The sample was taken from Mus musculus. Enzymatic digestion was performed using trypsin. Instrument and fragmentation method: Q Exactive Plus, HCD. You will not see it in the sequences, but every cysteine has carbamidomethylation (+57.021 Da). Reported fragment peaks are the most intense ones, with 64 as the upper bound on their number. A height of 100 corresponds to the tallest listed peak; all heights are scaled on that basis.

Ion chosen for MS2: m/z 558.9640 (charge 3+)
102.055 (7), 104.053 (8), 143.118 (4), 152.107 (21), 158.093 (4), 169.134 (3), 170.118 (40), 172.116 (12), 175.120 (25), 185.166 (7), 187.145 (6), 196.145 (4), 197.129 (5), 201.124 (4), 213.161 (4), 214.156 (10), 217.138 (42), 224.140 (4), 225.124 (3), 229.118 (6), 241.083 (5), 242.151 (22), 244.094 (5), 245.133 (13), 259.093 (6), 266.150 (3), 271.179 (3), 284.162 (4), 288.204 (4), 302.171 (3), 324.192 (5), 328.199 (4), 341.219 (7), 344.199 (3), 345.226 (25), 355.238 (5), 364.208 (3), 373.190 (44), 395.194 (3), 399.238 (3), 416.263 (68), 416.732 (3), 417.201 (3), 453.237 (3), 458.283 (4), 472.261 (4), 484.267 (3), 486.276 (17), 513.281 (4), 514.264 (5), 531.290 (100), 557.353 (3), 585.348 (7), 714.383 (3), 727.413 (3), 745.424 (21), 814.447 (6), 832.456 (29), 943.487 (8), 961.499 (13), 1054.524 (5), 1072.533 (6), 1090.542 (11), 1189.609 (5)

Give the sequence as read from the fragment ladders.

The precursor m/z of 558.9640 at charge 3+ translates to a neutral mass of 1673.870 Da.

y series, read from the C-terminus, beginning at water plus a proton (19.018):
y1 175.120: +156.102 = R
y2 288.204: +113.084 = L/I
y3 345.226: +57.022 = G
y4 416.263: +71.037 = A
y5 531.290: +115.027 = D
y 745.424: +214.134 = a gap that could be L/I + T
y 832.456: +87.032 = S
y 961.499: +129.043 = E
y 1090.542: +129.043 = E
y 1189.609: +99.067 = V
Step from the last y ion to MH+: 485.27 = residues not identified by this step

The b series goes from the N-terminus, and its starting value is a proton (1.007):
b2 245.133: +244.126 = a gap that could be F + P, or L/I + M
b3 373.190: +128.057 = Q
b4 486.276: +113.086 = L/I
b5 585.348: +99.072 = V
b6 714.383: +129.035 = E

These singly charged ions give only part of the sequence: [244.126]QLVEES[214.134]DAGLR. Leu and Ile weigh the same, so both are written L.

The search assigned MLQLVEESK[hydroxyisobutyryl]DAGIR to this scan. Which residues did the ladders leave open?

- ML: calculated 244.125, observed 244.126
- K[hydroxyisobutyryl]: calculated 214.132, observed 214.134
Its calculated mass is 1673.866 Da, and the precursor gives 1673.870.

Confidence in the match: 0.90
Annotated peaks: {"Imm-E": 102.06, "Imm-M": 104.05, "y1-NH3": 158.09, "y1": 175.12, "int LV-CO": 185.17, "int VE-CO": 201.12, "int LV": 213.16, "int LQ-CO": 214.16, "a2": 217.14, "int VE": 229.12, "int EE-H2O": 241.08, "int LQ": 242.15, "int DAG": 244.09, "b2": 245.13, "int EE": 259.09, "y5 2+": 266.15, "y2-NH3": 271.18, "int SK[hydroxyisobutyryl]-H2O": 284.16, "y2": 288.20, "int SK[hydroxyisobutyryl]": 302.17, "y3-NH3": 328.20, "int QLV": 341.22, "y3": 345.23, "int LQL": 355.24, "y6-H2O 2+": 364.21, "b3": 373.19, "y4-NH3": 399.24, "y4": 416.26, "y7 2+": 416.73, "int SK[hydroxyisobutyryl]D": 417.20, "a4": 458.28, "b4": 486.28, "y5-H2O": 513.28, "y5-NH3": 514.26, "y5": 531.29, "a5": 557.35, "b5": 585.35, "b6": 714.38, "y6-H2O": 727.41, "y6": 745.42, "y7-H2O": 814.45, "y7": 832.46, "y8-H2O": 943.49, "y8": 961.50, "y9-H2O": 1072.53, "y9": 1090.54, "y10": 1189.61}